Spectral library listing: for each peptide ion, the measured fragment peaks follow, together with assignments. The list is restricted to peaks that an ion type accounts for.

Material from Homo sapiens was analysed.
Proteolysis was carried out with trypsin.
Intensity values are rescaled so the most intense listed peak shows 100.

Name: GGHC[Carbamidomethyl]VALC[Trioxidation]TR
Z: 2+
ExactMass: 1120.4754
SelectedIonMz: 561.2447
productMz: [276.169, 695.333, 175.120, 582.249, 412.142, 427.163, 252.110, 258.158, 384.148, 611.291, 234.101, 677.328, 540.250, 409.155]
relInt: [100, 43, 40, 22, 11, 10, 9, 6, 3, 3, 3, 3, 2, 2]
assignment: ["y2", "b7", "y1", "b6", "b4", "y3", "b3", "y2-H2O", "a4", "y5", "b3-H2O", "b7-H2O", "y4", "y3-H2O"]
Reliability: 0.90